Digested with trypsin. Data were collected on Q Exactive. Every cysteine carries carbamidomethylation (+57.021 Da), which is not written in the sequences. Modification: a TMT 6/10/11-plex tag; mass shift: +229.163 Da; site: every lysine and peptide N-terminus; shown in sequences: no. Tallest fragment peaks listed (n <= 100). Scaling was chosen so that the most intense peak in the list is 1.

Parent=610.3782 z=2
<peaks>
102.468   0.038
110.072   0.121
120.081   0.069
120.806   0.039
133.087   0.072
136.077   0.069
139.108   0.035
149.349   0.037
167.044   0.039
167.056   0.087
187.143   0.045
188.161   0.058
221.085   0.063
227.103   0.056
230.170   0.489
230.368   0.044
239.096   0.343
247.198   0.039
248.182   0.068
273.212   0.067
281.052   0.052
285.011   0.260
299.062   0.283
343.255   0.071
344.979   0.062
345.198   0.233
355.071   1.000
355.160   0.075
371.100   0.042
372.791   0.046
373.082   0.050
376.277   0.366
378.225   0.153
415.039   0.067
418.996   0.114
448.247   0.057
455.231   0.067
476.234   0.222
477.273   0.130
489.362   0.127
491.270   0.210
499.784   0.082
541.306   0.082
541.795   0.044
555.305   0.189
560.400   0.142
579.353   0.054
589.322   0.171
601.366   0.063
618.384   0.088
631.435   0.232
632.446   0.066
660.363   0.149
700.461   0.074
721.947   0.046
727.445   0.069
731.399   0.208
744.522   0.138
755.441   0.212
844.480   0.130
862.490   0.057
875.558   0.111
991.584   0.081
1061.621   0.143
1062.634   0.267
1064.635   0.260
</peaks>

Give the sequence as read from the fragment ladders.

Precursor neutral mass is 1218.742 Da (m/z 610.3782, charge state 2+).

y series, reading in from the C-terminus, initial value water plus a proton (19.018):
y1 376.277: +357.259 = K(+229.16)
y2 489.362: +113.085 = L/I
y3 560.400: +71.038 = A
y4 631.435: +71.035 = A
y5 744.522: +113.087 = L/I
y6 875.558: +131.036 = M
From the final y ion to the whole peptide (MH+): 344.19 = D with the terminal +229.16

b ions: N-terminus first, starting mass one proton (1.007):
b1 345.198: +344.191 = D with the terminal +229.16
b2 476.234: +131.036 = M
b3 589.322: +113.088 = L/I
b4 660.363: +71.041 = A
b5 731.399: +71.036 = A
b6 844.480: +113.081 = L/I
From the end of the b ladder to the whole peptide (MH+, less water): 357.26 = K(+229.16)

The match is the peptide DMLAALK. Its calculated mass is 1218.741 Da. These steps cannot tell L from I.

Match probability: 99%
Fragment ions: intact tag (230.170); b1 (345.198); y1 (376.277); a2 (448.247); b2 (476.234); y2 (489.362); y3 (560.400); b3 (589.322); precursor-H2O++ (601.366); y4 (631.435); b4 (660.363); b5 (731.399); y5 (744.522); b6 (844.480); y6 (875.558)